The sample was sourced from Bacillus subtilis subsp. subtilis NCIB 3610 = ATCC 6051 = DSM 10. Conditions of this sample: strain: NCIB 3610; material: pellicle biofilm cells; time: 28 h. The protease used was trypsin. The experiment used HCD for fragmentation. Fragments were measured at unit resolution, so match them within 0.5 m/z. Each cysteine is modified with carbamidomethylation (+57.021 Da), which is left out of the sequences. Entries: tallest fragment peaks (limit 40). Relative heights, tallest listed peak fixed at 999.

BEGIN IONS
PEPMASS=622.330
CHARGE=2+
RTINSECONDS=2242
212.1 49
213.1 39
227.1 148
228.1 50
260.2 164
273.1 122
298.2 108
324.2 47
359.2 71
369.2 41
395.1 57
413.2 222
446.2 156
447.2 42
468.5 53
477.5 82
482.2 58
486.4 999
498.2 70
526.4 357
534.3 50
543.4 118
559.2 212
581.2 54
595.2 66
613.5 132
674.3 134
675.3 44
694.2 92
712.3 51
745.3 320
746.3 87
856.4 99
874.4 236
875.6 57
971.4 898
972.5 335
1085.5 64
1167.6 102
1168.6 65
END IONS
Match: SANPEADLSVLK
ID confidence: very high, 99%
Modified residues: none
Theoretical neutral mass: 1242.6456 Da
Share of listed intensity explained: 73%
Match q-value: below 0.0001
Species: Bacillus subtilis
Observed mass: 1242.645 Da
Residues whose order the peaks leave open: S1-A2, L11-K12
Peak identities: 260.2 -> y2; 273.1 -> b3; 359.2 -> y3; 446.2 -> y4; 447.2 -> y4 iso1; 477.5 -> y9-H2O++; 482.2 -> b5-NH3; 486.4 -> y9++; 534.3 -> y10-H2O++; 543.4 -> y10++; 559.2 -> y5; 613.5 -> p-H2O++; 674.3 -> y6; 675.3 -> y6 iso1; 745.3 -> y7; 746.3 -> y7 iso1; 856.4 -> y8-H2O; 874.4 -> y8; 875.6 -> y8 iso1; 971.4 -> y9; 972.5 -> y9 iso1; 1085.5 -> y10